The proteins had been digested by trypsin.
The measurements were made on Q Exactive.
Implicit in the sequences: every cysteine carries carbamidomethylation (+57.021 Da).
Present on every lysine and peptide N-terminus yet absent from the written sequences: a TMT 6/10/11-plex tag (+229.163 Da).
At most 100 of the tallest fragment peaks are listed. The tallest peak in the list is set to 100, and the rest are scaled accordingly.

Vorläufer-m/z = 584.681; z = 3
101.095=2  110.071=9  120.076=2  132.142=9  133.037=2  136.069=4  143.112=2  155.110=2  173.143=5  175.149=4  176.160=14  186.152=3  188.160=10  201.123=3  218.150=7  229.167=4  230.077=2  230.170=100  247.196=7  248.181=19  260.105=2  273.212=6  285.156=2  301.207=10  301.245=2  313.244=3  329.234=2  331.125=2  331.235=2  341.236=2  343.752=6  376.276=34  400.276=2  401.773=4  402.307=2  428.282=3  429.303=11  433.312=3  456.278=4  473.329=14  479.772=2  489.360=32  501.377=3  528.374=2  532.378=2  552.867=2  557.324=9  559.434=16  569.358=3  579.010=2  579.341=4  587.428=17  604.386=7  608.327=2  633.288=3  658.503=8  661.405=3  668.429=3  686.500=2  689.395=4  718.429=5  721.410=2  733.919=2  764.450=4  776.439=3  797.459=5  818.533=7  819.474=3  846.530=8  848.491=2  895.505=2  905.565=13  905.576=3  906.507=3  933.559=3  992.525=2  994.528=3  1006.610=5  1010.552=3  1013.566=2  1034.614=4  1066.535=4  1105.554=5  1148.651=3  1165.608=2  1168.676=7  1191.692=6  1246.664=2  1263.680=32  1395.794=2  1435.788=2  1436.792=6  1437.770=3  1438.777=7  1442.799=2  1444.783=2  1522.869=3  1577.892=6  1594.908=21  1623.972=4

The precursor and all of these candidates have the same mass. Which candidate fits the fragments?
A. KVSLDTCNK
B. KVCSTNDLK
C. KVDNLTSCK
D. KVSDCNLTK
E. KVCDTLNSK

B, namely KVCSTNDLK. The number of matched b and y ions is 6 for A, 16 for B, 6 for C, 6 for D and 8 for E.

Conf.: 99%
Marked peaks:
ion	m/z
whole tag	230.170
y1	376.276
y2	489.360
b7	1263.680
b1	587.428
a1	559.434
a4	905.565
a2	658.503
b3	846.530
y3	604.386
a3	818.533
b2^2	343.752
y4	718.429
a5	1006.610
y7	1066.535
b5	1034.614
y5	819.474
b4	933.559
b6	1148.651
y6	906.507
b2	686.500
y8	1165.608
TND internal	331.125
prec-NH3^3	579.010